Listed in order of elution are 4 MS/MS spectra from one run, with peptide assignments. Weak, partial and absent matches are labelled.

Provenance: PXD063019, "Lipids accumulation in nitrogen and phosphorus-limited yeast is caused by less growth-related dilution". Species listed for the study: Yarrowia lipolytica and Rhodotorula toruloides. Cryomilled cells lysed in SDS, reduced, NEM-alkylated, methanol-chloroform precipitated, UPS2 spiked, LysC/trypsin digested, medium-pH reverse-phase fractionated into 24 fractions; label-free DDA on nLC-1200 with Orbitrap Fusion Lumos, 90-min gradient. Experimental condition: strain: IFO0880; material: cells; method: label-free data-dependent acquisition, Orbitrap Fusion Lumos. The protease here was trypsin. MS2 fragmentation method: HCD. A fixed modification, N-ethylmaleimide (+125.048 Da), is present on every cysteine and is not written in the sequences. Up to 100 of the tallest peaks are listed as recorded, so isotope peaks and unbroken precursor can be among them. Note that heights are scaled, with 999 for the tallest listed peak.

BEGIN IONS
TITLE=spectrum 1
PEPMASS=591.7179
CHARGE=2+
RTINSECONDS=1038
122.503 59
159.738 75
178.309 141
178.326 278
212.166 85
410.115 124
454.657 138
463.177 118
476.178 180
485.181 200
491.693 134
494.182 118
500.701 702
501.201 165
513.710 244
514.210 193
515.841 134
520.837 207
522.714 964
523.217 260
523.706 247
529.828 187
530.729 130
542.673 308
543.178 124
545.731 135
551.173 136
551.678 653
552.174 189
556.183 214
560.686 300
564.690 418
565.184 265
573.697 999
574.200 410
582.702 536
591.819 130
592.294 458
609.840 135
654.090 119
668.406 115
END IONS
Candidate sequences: unassigned

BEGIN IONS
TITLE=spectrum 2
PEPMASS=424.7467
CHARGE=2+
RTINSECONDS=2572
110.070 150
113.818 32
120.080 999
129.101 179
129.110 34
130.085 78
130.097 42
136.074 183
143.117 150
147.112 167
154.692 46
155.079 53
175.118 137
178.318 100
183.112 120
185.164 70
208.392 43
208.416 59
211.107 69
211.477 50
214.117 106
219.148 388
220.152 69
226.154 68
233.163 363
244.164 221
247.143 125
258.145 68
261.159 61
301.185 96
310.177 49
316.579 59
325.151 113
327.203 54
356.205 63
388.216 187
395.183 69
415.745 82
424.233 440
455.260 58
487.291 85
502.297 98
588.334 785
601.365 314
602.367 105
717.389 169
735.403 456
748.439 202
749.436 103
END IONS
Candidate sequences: no confident match

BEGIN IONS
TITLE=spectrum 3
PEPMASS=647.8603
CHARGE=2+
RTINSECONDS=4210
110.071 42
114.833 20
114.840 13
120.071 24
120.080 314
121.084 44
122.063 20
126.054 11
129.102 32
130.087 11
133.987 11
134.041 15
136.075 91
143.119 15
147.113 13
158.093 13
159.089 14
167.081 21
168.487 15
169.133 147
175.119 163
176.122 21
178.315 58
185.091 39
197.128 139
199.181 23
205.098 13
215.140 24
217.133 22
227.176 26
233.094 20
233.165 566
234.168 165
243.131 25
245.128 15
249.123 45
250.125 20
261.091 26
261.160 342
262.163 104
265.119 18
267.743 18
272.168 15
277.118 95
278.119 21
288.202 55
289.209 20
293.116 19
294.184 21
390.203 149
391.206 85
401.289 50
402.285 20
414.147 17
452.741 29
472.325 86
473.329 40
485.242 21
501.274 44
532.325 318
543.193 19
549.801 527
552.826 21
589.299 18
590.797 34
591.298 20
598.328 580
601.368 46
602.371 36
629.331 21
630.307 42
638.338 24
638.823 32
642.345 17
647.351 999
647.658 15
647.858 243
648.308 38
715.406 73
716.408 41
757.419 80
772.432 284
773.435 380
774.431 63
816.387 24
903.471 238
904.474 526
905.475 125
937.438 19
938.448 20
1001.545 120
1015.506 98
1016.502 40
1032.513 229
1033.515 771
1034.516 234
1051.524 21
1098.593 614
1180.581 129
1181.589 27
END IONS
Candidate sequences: {"VPPPFPLSVADR": "fairly confident, 85%", "anything else": "doubtful, 15%"}
Backbone bonds with an ion: 5 of 11
Peaks accounted for: {"120.08": "imm F", "121.08": "imm F iso1", "158.09": "y1-NH3", "169.13": "a2", "175.12": "y1", "176.12": "y1 iso1", "197.13": "b2", "294.18": "b3", "501.27": "y9^2+", "549.80": "y10^2+", "598.33": "y11^2+", "647.86": "precursor^2+", "757.42": "y7", "1001.55": "y9", "1098.59": "y10"}
Another precursor seems to contribute: LFEMGNEALLR/2 at m/z 646.84, with b2 261.16, y2 288.20, b3 390.20, y3 401.29, y4 472.33, y5 601.37, y6 715.41, y7 772.43, y8 903.47, y9 1032.51

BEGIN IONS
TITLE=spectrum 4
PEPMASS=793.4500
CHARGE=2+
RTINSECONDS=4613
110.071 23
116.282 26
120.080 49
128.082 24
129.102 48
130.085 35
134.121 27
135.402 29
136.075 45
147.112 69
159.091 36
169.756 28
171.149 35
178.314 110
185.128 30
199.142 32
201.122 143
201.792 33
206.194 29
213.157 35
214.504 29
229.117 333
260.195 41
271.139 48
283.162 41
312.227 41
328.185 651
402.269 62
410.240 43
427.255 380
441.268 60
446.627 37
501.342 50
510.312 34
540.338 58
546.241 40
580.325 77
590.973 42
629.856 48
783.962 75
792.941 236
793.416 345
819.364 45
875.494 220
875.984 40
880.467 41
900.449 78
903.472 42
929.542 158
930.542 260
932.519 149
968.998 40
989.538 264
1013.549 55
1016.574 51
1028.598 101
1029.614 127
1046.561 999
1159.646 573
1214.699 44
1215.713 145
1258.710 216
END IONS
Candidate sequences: no confident match